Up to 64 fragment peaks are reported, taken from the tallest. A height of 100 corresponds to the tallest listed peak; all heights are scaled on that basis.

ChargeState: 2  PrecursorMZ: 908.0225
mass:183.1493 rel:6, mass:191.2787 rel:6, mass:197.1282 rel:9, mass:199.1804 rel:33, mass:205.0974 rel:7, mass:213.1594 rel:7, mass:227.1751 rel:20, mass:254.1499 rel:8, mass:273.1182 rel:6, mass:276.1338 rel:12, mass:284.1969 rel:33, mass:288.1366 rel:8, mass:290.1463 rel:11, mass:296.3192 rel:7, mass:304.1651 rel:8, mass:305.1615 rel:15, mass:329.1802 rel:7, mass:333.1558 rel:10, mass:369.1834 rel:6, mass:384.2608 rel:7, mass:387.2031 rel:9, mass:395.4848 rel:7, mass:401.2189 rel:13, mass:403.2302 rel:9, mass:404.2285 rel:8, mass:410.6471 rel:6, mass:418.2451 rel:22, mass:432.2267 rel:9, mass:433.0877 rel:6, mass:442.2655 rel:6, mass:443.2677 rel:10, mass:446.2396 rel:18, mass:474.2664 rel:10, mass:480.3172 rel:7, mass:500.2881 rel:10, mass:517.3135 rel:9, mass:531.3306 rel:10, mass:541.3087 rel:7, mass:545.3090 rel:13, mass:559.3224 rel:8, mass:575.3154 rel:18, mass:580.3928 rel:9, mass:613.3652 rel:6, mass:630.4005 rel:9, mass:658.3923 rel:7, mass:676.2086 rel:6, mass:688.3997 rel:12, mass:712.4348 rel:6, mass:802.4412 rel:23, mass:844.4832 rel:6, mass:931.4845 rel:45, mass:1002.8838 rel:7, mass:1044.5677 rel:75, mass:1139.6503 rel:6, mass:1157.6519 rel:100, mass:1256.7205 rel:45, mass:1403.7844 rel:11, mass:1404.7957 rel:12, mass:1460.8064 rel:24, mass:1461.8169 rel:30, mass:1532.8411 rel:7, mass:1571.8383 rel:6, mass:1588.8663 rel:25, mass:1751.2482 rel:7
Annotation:
ion	m/z
y2 +DR	290.1463
y3 +L	403.2302
y4 +A	474.2664
y5 +T	575.3154
y6 +L	688.3997
y7 +N	802.4412
y8 +E	931.4845
y9 +I	1044.5677
y10 +L	1157.6519
y11 +V	1256.7205
y12 +F	1403.7844
y13 +G	1460.8064
y15 +GA	1588.8663
b2 +LL	227.1751
b3 +G	284.1969
b6 +AGF	559.3224
b7 +V	658.3923
y2-NH3	273.1182
y10-H2O	1139.6503
y15-NH3	1571.8383
b6-H2O	541.3087
a2	199.1804
a6	531.3306
a7	630.4005
int. GF	205.0974
int. VL	213.1594
int. AGF	276.1338
int. GFV	304.1651
int. NLT	329.1802
int. GAGF	333.1558
y12 isotope	1404.7957
y13 isotope	1461.8169
Candidate: LLGAGFVLIENLTALDR (almost certain, 99%)
Mass error: +0.1 ppm; Explained intensity: 70%; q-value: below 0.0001; From protein: Cyclase family protein (CT2269, Q8KA98); Organism: Chlorobaculum tepidum

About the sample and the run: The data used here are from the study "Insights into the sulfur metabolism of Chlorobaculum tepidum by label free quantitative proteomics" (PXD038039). The sample under study is from Chlorobaculum tepidum TLS. The sample: material: whole cell lysate; time: 40 hours post incubation. The peptides come from proteins digested with trypsin. Fragmentation = HCD.